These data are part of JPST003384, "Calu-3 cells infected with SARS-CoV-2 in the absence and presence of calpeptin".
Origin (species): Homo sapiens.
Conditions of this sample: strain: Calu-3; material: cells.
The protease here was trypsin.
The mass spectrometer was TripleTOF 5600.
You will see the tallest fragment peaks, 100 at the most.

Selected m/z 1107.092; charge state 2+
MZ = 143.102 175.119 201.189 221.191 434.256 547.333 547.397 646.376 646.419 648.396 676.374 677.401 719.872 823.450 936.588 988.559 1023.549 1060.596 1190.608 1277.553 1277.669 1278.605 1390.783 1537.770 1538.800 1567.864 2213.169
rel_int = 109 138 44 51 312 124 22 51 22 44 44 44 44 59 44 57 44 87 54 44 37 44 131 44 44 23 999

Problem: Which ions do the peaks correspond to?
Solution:
175.119,y1
646.376,y6
988.559,y9
1190.608,y11
1277.669,y12
1537.770,y14
434.256,b1
547.333,b2
676.374,b3
823.450,b4
1023.549,b6
648.396,a3
2213.169,prec

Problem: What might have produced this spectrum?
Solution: (itraq8)-ELEFLSMANVELSSLAR (confidence 99%)

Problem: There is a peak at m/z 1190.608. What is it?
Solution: The signal at m/z 1190.608 corresponds to y11, namely the last 11 residues (MANVELSSLAR), charge 1+.

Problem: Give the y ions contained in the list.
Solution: y1, y6, y9, y11, y12 and y14.